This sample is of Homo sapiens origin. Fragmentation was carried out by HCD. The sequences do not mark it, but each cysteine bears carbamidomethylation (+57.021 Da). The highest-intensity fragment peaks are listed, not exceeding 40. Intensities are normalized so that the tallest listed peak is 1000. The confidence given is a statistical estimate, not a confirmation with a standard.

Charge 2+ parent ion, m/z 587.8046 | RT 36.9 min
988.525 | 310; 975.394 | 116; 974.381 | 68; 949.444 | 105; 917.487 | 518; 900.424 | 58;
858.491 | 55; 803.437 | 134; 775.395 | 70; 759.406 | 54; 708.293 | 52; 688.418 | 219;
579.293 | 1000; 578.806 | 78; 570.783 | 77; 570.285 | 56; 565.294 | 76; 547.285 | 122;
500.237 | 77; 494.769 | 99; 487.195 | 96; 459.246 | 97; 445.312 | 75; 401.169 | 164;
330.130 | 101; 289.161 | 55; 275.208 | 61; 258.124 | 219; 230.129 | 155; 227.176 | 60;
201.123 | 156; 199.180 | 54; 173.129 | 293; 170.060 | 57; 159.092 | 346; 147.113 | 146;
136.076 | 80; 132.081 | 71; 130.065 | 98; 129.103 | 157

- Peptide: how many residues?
  10 residues in total.

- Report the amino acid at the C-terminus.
  Lysine, written K.

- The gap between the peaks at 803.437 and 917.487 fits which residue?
  Gap of 114.050 observed, consistent with residue mass 114.043 for asparagine (N).

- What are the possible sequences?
  WANDGWGLKK - 0.99

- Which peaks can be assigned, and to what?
  y1-H2O+: 129.103
y1+: 147.113
immonium W: 159.092
a2+: 230.129
b2+: 258.124
y2+: 275.208
y4+: 445.312
y8++: 459.246
b4+: 487.195
y9++: 494.769
precursor-H2O++: 578.806
precursor-NH3++: 579.293
y6+: 688.418
y7+: 803.437
y8+: 917.487
y9+: 988.525